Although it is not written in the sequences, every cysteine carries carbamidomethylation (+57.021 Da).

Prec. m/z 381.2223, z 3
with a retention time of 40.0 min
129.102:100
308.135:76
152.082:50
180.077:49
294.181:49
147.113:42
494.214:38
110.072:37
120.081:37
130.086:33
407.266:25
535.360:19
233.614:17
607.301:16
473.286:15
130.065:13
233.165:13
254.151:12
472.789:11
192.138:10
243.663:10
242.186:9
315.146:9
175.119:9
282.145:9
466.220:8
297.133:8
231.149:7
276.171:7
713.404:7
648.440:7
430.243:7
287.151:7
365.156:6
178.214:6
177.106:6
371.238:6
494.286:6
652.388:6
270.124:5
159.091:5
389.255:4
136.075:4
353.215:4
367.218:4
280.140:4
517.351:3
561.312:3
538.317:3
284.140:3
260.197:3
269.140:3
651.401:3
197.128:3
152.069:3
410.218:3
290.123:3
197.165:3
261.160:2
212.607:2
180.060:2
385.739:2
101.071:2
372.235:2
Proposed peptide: (ac)-HQWIKIFK
P(correct): 0.90
Alternative assignments: none
Modifications: acetylation on the N-terminus
Formula: C57H84N14O11
Calculated mass: 1140.6444 Da
Precursor mass error: +0.6 ppm
Explained intensity: 76%
Measured neutral mass: 1140.645 Da
Stretches of unproven order: none
Fragment annotation: 147.11 -> y1; 294.18 -> y2; 407.27 -> y3; 535.36 -> y4; 648.44 -> y5; 180.08 -> b1; 308.14 -> b2; 494.21 -> b3; 607.30 -> b4; 129.10 -> y1-H2O; 130.09 -> y1-NH3; 276.17 -> y2-H2O; 389.26 -> y3-H2O; 517.35 -> y4-H2O; 473.29 -> y7-NH3++; 290.12 -> b2-H2O; 152.08 -> a1; 280.14 -> a2; 466.22 -> a3; 233.17 -> int IF-CO; 242.19 -> int IK; 261.16 -> int IF; 287.15 -> int QW-CO; 315.15 -> int QW; 101.07 -> imm. Q; 110.07 -> imm. H; 120.08 -> imm. F; 159.09 -> imm. W

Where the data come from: Sample conditions: run type: standard; material: synthetic tryptic peptide pool. Run on Orbitrap Fusion ETD, fragmented with HCD. Source: synthetic peptides.